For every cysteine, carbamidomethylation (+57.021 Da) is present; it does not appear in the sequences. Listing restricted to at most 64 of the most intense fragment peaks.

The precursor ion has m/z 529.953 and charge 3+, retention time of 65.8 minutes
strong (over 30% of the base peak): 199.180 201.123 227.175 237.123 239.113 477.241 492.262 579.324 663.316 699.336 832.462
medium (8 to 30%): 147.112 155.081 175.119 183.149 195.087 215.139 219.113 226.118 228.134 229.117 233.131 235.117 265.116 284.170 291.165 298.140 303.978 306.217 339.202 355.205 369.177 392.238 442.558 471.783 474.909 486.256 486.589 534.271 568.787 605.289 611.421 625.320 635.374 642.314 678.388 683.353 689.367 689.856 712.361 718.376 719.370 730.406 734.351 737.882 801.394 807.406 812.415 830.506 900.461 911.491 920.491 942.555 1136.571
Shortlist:
- LPGALSELSDLHAHK: 0.99
Calculated mass: 1586.8417 Da
Bond coverage: 10 of 14
Measured neutral mass: 1586.837 Da
Termini: one end was not made by the enzyme
Order not shown by the fragments: G3-A4, S6-E7, S9-L11
Explained peaks: y1 at 147.11; a2 at 183.15; internal PGA at 226.12; y2 at 284.17; b4 at 339.20; y3 at 355.21; y4 at 492.26; y10(2+) at 568.79; y11(2+) at 625.32; y13(2+) at 689.37; b14-18(2+) at 712.36; y14(2+) at 737.88; y7 at 807.41; y8 at 920.49; y10 at 1136.57

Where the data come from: Sample species: Bos taurus. Sample conditions: material: hypothalamic arcuate nucleus. For digestion, trypsin was used. Note that the data were acquired on Q Exactive HF with HCD fragmentation.